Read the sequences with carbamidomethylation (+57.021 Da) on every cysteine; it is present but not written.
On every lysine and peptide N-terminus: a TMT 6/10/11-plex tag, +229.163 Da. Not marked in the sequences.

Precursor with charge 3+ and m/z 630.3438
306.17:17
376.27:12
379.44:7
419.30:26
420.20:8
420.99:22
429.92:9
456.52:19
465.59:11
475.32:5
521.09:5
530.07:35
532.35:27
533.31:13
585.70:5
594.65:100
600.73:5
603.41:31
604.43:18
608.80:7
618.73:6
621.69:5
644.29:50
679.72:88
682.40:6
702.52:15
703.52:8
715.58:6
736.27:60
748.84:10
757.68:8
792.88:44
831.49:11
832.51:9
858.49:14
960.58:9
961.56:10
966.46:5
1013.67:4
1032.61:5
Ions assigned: 594.65 b9++; 679.72 b11++; 736.27 b12++; 644.29 b10++; 792.88 b13++; 530.07 b8++; 603.41 y5; 532.35 y4; 419.30 y3; 456.52 b7-H2O++; 306.17 y2; 702.52 y6; 858.49 b6; 465.59 b7++; 831.49 y7; 960.58 y8; 429.92 b6++; 703.52 y6 isotope; 420.20 y3 isotope; 379.44 b5++; 1013.67 y9-H2O
Sequence: HAGVYTAEEVALIMR [99%]
Monoisotopic mass: 1888.0080 Da
Cleavages seen: 9 of 14
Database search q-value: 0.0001
Protein's organism: Homo sapiens
Observed mass: 1888.010 Da
Order not shown by the fragments: H1-Y5, M14-R15

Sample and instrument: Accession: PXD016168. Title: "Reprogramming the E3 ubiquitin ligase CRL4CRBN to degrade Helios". The sample is from Homo sapiens. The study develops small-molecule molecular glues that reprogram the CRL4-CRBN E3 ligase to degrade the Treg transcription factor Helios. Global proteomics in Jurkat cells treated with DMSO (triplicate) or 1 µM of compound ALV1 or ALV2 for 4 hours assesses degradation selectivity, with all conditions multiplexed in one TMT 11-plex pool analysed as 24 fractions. Conditions of this sample: run type: fraction series; strain: Jurkat; material: cells; health: T-cell acute lymphoblastic leukemia cell line; time: 4 hours; tmt channels: vehicle (DMSO) x3, ALV1 1 µM, ALV2 1 µM; fraction: 10. The sample was digested using trypsin. Precursors were fragmented using CID; instrument: Orbitrap Fusion Lumos. Fragments were measured at unit resolution, so match them within 0.5 m/z.